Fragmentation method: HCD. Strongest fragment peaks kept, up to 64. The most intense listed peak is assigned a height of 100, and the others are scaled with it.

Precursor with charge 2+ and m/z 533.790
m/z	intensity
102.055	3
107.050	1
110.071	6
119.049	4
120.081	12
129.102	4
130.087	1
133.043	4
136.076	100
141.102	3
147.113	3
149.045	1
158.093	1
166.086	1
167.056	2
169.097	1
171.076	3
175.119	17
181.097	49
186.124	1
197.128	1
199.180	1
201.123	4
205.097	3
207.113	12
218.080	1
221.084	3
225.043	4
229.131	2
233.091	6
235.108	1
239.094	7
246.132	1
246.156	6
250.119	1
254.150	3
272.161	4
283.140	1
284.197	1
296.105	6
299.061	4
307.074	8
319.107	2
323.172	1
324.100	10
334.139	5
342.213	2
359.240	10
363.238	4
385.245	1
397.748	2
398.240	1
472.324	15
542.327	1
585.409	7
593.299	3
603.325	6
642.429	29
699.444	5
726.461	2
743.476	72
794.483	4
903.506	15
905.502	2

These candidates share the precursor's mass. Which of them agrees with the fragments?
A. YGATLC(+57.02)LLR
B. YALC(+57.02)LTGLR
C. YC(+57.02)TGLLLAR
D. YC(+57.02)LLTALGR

Answer: C
Per candidate, the matched b and y ions number 2 for A, 3 for B, 9 for C and 4 for D.

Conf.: very high
Marked peaks: immonium C(cam) (133.043); immonium Y (136.076); y1-17 (158.093); y1 (175.119); y2-17 (229.131); y2 (246.156); TGL-18 internal (254.150); TGL internal (272.161); GLL internal (284.197); a2 (296.105); C(+57.02)TG internal (319.107); b2 (324.100); y3-17 (342.213); y3 (359.240); y7-18^2+ (363.238); TGLL internal (385.245); y4 (472.324); y5 (585.409); y6 (642.429); y7 (743.476); y8 (903.506)